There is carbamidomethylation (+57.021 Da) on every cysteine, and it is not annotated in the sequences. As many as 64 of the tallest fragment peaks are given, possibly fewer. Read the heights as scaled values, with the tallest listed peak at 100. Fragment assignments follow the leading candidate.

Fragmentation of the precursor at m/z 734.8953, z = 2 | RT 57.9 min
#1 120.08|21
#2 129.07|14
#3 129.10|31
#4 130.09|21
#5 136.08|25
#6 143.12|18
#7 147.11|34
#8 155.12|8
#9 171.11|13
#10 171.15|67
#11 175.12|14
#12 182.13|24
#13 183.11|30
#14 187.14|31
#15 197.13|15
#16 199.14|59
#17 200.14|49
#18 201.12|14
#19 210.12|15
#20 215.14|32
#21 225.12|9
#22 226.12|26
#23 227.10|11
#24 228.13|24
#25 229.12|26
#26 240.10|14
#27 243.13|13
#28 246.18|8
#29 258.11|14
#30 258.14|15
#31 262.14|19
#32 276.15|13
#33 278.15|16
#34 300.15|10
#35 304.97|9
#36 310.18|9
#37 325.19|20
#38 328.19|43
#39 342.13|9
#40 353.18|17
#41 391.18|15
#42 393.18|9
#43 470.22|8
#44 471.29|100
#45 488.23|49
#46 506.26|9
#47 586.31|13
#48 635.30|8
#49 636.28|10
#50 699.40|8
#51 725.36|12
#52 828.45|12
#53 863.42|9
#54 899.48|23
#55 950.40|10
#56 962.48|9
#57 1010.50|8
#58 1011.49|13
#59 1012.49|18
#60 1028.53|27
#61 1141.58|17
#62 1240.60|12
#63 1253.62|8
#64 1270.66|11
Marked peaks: 129.10 y1-H2O | 130.09 y1-NH3 | 147.11 y1 | 171.15 a2 | 199.14 b2 | 246.18 y2 | 310.18 b3-H2O | 325.19 int. PQV | 328.19 b3 | 471.29 y4 | 586.31 y5 | 699.40 y6 | 828.45 y7 | 899.48 y8 | 1010.50 y9-H2O | 1011.49 y9-NH3 | 1028.53 y9 | 1253.62 y11-NH3 | 1270.66 y11
Call: VVEIEAEIDPQVK [secure]
Precursor mass error: -4.1 ppm | Explained intensity: 40% | Observed mass: 1467.776 Da | Stretches of unproven order: P10-Q11

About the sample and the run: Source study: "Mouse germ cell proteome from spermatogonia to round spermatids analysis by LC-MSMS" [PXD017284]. Organism: Mus musculus. Proteolysis: trypsin. For these measurements the instrument was Q Exactive HF and fragmentation was done by HCD.